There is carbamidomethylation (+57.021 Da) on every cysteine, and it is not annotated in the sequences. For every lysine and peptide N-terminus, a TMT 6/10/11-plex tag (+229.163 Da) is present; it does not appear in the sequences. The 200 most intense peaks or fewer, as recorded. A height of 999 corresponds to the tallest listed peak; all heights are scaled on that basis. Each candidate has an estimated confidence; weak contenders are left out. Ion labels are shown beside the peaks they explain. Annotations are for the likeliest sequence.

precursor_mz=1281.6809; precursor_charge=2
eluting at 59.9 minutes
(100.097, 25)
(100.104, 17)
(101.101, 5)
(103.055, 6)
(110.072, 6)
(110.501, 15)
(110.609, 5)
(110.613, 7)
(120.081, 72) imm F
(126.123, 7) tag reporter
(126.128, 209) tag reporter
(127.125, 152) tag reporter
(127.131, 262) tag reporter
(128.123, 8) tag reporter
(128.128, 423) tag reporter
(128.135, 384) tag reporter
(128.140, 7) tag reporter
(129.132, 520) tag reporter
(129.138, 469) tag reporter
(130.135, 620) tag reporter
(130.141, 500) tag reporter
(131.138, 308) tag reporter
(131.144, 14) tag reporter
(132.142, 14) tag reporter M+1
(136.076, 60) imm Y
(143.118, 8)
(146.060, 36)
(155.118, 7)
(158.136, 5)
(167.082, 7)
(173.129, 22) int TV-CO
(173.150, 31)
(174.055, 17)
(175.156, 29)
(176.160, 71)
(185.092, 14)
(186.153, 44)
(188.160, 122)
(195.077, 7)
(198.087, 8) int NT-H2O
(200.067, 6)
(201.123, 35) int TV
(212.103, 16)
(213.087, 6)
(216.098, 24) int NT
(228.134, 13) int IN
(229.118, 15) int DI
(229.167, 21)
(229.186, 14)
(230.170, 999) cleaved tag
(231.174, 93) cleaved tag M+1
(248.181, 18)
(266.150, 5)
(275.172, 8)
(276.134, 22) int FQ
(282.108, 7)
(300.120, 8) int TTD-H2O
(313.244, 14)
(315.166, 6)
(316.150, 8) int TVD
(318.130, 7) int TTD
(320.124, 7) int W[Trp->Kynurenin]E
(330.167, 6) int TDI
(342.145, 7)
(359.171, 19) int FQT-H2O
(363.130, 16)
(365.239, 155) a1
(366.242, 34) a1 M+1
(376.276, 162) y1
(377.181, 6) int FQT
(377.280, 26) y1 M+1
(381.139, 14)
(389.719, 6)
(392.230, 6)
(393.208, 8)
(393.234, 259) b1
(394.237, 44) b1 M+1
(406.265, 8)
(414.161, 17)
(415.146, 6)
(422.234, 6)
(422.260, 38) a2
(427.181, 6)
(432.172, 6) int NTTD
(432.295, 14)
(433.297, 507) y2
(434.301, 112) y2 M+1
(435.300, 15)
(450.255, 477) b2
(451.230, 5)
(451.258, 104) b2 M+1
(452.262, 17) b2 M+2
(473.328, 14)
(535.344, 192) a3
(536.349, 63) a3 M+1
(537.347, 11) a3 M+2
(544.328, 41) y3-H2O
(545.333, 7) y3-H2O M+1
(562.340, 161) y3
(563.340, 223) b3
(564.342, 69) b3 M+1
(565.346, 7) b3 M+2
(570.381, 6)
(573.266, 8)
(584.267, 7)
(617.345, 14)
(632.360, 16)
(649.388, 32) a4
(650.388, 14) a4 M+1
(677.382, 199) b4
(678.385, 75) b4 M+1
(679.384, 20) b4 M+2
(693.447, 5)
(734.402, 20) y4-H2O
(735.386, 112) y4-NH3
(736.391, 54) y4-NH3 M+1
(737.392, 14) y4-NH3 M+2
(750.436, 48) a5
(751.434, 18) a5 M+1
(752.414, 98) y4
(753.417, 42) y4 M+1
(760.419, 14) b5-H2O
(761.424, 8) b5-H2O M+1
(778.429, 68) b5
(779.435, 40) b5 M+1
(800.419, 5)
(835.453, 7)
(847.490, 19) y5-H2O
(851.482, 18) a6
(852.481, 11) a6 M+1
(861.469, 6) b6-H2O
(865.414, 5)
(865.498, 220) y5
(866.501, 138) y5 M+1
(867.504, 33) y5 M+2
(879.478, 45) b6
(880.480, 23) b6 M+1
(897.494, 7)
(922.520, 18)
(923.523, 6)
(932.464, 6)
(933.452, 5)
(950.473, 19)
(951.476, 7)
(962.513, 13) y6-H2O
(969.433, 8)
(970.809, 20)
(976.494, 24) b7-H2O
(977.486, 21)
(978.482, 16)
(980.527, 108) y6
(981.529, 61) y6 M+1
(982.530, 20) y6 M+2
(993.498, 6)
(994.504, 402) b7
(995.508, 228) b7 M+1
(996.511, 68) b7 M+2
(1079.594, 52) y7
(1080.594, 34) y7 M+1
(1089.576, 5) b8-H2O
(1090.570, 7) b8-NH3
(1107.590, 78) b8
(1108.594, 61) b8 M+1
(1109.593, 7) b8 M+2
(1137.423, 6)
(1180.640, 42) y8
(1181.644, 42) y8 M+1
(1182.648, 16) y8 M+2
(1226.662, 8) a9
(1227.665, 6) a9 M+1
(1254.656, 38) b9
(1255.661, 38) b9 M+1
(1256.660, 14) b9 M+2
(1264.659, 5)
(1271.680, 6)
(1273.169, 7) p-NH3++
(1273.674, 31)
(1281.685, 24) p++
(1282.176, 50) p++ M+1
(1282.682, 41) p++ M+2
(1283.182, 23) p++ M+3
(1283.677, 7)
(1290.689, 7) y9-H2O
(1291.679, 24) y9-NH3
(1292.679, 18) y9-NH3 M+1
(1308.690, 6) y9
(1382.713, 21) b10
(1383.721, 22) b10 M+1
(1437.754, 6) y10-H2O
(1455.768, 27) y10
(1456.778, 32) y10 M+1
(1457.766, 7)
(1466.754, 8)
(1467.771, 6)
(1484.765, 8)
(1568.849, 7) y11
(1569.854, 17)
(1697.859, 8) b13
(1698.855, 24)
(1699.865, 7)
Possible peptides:
1) YGINTTDIFQTVDLW[Trp->Kynurenin]EGK, probability 90%
PTMs: oxidation to kynurenine on W15 | Calculated mass: 2561.3419 Da | Precursor error: +2.1 ppm | Explained intensity: 91% | Backbone bonds with an ion: 17 of 17 | Order not fixed by the main ion series: none

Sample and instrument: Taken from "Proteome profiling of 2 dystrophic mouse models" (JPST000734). organism=Mus musculus. Conditions of this sample: strain: C57BL/6 background; material: tibialis anterior muscle; health: mixed: healthy and Duchenne muscular dystrophy models; time: 80 weeks of age; multiplexed genotypes: wild type, mdx, mdx52 (3 mice each); fraction: IEF fraction 21. Protease: trypsin. The mass spectrometer used was Q Exactive, with HCD as the fragmentation method.